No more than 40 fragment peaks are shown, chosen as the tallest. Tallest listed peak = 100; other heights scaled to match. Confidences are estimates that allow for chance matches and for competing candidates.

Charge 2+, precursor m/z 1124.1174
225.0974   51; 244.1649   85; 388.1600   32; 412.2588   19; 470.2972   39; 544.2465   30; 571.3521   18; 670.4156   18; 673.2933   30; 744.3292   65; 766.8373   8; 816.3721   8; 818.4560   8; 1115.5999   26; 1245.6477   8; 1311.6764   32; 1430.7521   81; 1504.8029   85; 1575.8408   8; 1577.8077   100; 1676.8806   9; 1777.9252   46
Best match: DLKLTVFGQDQAIDSLATAIK, 90%
Modifications: none
Formula: C100H167N25O33
Calculated monoisotopic mass: 2246.2158 Da
Explained intensity: 44%
Precursor neutral mass: 2246.220 Da
Marked peaks: 1577.8077 y15, 1430.7521 y14, 1777.9252 y17, 470.2972 b4, 1115.5999 parent-NH3(2+), 571.3521 b5, 670.4156 b6, 1676.8806 y16, 818.4560 y8, 1245.6477 b11
Probable co-eluting peptide: SHYGVEAPEAAFDSAVLFLPK, 2+, precursor 1124.56. Ions: 225.0974 b2, 244.1649 y2, 388.1600 b3, 673.2933 b6, 744.3292 b7, 1504.8029 y14, 1575.8408 y15

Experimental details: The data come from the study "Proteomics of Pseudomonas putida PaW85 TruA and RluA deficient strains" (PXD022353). The sample material stems from Pseudomonas putida KT2440. Sample details: strain: PaW85 (KT2440 isogenic); material: whole cells; genotype: rluA deletion; medium: M9 glucose + casamino acids; time: mid-log phase. The protease here was trypsin. MS/MS acquired on LTQ Orbitrap XL.